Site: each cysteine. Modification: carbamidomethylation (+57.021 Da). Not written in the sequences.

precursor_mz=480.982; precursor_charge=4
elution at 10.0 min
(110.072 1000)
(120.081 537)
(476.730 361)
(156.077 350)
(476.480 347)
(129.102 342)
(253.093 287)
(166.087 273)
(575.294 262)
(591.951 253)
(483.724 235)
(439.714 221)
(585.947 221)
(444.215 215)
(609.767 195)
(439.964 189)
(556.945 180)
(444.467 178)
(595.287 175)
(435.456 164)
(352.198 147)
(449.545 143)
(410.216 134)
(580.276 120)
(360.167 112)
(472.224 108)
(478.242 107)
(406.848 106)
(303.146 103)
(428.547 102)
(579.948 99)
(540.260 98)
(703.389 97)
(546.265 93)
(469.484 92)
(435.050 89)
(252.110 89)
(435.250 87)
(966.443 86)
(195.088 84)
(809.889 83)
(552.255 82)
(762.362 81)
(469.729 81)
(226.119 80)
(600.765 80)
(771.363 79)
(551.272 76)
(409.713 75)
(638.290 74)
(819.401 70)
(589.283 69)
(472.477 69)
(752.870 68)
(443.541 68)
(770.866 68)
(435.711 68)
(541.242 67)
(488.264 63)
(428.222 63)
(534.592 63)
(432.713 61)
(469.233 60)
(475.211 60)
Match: HN(deam)KQEGRDHDKSKGHF
Match probability: 0.75
Close rivals: HNKQ(deam)EGRDHDKSKGHF 0.20
Source protein: Semenogelin-1 (SEMG1, P04279) | Location: 108-123 | Measured neutral mass: 1919.899 Da
Marked peaks, assuming the first:
  110.072 immonium H
  120.081 immonium F
  476.730 parent-NH3++++
  476.480 parent-H2O++++
  253.093 b2
  166.087 y1
  575.294 y5
  483.724 b8++
  585.947 b15+++
  609.767 b10++
  556.945 y14+++
  595.287 y15+++
  352.198 y6++
  449.545 b11+++
  410.216 int. SKGH
  360.167 y3
  478.242 y8++
  406.848 b10+++
  303.146 y2
  428.547 y11+++
  540.260 b14+++
  703.389 y6
  966.443 b8
  195.088 int. GH
  809.889 b14++
  552.255 b9++
  469.729 y8-NH3++
  600.765 b10-H2O++
  771.363 y13++ isotope
  409.713 y7++
  638.290 b5
  770.866 y13++
  488.264 y4
  469.233 y8-H2O++
  475.211 b8-NH3++

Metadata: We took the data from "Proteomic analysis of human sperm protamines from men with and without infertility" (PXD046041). Sample from Homo sapiens. Enzyme: chymotrypsin. The instrument was Orbitrap Fusion Lumos.